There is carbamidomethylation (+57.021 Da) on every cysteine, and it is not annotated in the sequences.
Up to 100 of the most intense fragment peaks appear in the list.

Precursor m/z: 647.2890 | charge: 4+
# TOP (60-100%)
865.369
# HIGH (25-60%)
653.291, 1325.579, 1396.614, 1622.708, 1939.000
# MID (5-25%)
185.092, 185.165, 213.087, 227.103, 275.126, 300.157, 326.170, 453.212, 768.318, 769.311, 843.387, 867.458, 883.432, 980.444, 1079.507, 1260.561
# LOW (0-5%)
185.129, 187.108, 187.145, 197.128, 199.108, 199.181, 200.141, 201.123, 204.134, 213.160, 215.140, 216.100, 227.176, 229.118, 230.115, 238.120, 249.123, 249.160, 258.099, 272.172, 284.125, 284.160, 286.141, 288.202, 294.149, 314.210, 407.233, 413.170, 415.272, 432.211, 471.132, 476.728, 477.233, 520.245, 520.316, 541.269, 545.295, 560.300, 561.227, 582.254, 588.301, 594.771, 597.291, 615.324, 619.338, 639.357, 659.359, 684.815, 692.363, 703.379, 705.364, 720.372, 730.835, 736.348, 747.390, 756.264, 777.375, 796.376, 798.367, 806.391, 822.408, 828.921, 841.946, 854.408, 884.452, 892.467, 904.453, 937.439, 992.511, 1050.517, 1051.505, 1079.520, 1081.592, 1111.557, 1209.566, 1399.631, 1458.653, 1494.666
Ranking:
#1 HHEYLYHVMDAPEVPDAEYDR: 0.99
Matched intensity: 62%; Bonds covered: 13 of 20; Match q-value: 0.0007; Protein match: DNA ligase (ligA, A0A3R8ZHU6); Position in protein: 17-37; Order not fixed by the main ion series: E3-Y4, L5-Y6, M9-D10, P12-E13, Y19-R21
Assigned peaks: {"y3 +YDR": 453.212, "y4 +E": 582.254, "y5 +A": 653.291, "y6 +D": 768.318, "y7 +P": 865.369, "b2 +HH": 275.126, "b4^2+ +EY": 284.125, "b6 +LY": 843.387, "b7 +H": 980.444, "b8 +V": 1079.507, "b10 +MD": 1325.579, "b11 +A": 1396.614, "b13 +PE": 1622.708, "int(PD-CO)": 185.092, "int(VP)": 197.128, "int(PE-CO)": 199.108, "int(EV-CO)": 201.123, "int(PD)": 213.087, "int(PE)": 227.103, "int(EV)": 229.118, "int(PEV)": 326.170, "int(DAPE)": 413.170}

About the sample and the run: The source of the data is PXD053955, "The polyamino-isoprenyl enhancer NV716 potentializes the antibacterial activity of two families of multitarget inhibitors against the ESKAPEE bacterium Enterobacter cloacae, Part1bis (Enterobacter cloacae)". The origin of the sample is Enterobacter cloacae. Sample details: strain: ATCC 23355; material: cell lysate; extract: streptavidin enrichment of click-labelled proteins. Protease: trypsin. Tandem mass spectra were obtained on Q Exactive Plus. Fragments with a clear isotope pattern were recalculated as singly charged ions.